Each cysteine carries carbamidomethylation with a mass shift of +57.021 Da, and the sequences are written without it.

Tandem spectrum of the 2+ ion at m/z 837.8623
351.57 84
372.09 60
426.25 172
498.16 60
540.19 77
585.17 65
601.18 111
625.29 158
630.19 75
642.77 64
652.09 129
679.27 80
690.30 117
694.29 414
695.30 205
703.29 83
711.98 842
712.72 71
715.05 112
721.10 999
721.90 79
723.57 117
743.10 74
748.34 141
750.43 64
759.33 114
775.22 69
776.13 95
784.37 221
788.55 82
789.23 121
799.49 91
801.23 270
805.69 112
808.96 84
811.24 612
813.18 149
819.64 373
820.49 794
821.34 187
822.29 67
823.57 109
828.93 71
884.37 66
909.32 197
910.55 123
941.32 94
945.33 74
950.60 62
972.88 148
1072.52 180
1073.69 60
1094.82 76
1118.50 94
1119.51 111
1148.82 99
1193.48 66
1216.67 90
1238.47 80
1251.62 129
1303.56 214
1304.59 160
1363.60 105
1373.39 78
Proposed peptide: FSHSGSYSQHMNHR (confidence 99%)
PTMs: none | Theoretical neutral mass: 1673.7117 Da | Precursor mass error: -1.0 ppm | Intensity explained: 42% | Bond coverage: 9 of 13 | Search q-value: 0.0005 | Neutral mass: 1673.710 Da | Order not shown by the fragments: F1-S2, G5-S6, S8-Q9, H13-R14
Interpreted peaks: [(372.09, "b3"), (426.25, "y3"), (498.16, "b5-H2O"), (540.19, "y4-NH3"), (585.17, "b6-H2O"), (625.29, "b11²⁺"), (694.29, "y5"), (695.30, "y5 13C"), (711.98, "y12-H2O²⁺"), (721.10, "y12²⁺"), (748.34, "b7-H2O"), (828.93, "parent-H2O²⁺"), (909.32, "y7"), (1072.52, "y8"), (1073.69, "y8 13C"), (1118.50, "b10"), (1216.67, "y10"), (1303.56, "y11"), (1304.59, "y11 13C"), (1363.60, "b12")]

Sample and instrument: In terms of species, the sample is from Homo sapiens. The proteins had been digested by trypsin. The measurements were made on LTQ Orbitrap Elite. Expect fragment mass errors of up to 0.5 m/z.